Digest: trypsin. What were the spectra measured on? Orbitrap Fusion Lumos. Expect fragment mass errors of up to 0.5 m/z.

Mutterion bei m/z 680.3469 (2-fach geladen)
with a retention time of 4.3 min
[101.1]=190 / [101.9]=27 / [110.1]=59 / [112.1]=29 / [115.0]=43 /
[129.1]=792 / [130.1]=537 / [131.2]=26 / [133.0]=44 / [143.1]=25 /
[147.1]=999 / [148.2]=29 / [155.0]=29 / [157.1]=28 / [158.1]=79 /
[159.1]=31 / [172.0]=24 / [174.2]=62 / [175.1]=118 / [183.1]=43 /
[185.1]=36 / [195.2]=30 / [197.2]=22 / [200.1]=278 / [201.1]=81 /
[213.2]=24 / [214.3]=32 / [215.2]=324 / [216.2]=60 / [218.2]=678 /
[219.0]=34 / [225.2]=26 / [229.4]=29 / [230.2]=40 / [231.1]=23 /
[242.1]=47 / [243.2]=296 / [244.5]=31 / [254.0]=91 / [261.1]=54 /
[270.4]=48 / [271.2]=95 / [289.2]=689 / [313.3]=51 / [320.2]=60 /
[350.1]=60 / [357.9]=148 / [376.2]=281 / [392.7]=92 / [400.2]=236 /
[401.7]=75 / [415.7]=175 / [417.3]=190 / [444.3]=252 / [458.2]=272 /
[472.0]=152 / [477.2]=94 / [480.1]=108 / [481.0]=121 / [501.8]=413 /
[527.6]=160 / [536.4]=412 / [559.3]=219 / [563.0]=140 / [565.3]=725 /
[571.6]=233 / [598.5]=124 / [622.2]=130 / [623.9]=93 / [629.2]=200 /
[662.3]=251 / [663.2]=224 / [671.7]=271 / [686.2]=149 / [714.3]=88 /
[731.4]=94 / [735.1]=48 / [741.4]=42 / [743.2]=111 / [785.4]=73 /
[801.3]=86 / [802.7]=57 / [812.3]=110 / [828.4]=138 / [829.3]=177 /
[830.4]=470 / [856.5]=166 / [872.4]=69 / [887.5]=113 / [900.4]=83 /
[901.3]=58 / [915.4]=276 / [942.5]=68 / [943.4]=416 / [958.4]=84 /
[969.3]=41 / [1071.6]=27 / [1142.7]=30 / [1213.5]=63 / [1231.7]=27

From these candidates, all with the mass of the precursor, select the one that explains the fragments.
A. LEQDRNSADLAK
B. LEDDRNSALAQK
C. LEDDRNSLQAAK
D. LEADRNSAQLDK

Answer C: LEDDRNSLQAAK. b and y ions that find a matching peak: 9 for A, 15 for B, 23 for C and 6 for D.

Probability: 99%
Peak assignments: 129.1 [y1-H2O], 147.1 [y1], 200.1 [y2-H2O], 215.2 [a2], 218.2 [y2], 225.2 [b2-H2O], 243.2 [b2], 271.2 [y3-H2O], 289.2 [y3], 400.2 [y4-NH3], 415.7 [b7++], 417.3 [y4], 444.3 [y8++], 501.8 [y9++], 536.4 [b9++], 559.3 [y10++], 623.9 [y11++], 629.2 [b5], 731.4 [y7], 743.2 [b6], 830.4 [b7], 887.5 [y8], 943.4 [b8], 1071.6 [b9], 1213.5 [b11]